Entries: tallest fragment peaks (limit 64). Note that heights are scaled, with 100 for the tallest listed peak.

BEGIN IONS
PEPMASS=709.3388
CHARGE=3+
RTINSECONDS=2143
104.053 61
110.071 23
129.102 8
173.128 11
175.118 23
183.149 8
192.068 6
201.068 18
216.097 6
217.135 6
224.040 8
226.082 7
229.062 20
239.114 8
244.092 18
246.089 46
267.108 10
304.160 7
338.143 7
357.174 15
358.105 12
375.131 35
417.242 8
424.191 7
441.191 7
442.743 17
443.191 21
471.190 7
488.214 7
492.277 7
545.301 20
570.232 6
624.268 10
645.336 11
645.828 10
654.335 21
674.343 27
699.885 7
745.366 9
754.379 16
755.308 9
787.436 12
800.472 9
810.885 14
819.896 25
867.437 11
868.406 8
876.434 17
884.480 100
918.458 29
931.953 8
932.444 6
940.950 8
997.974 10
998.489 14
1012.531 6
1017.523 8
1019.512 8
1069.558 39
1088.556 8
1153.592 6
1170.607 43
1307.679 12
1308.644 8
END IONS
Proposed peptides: {"MNELMAEHTGQPLEQIER": 0.99}
Molecular formula: C88H144N26O31S2 | Monoisotopic mass: 2124.9932 Da | Error: +0.6 ppm | Share of listed intensity explained: 75% | Bond coverage: 15 of 17 | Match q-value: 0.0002 | Precursor neutral mass: 2124.995 Da | Order not shown by the fragments: A6-E7, P12-L13
Marked peaks:
104.053	Imm-M
110.071	Imm-H
175.118	y1
216.097	internal NE-CO
226.082	internal NE-H2O
229.062	b2-NH3
239.114	internal HT
244.092	internal NE
246.089	b2
267.108	internal EH
304.160	y2
338.143	internal AEH
357.174	internal NEL
358.105	b3-NH3
375.131	b3
417.242	y3
424.191	internal HTGQ
442.743	y7++
471.190	b4-NH3
488.214	b4
545.301	y4
645.336	y11-H2O++
645.828	y11-NH3++
654.335	y11++
674.343	y5
745.366	y13-H2O++
754.379	y13++
810.885	y14-H2O++
819.896	y14++
867.437	y15-H2O++
876.434	y15++
884.480	y7
931.953	y16-H2O++
932.444	y16-NH3++
940.950	y16++
997.974	y17++
1012.531	y8
1069.558	y9
1170.607	y10

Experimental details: The enzyme used for digestion was trypsin. Spectra from Q Exactive HF.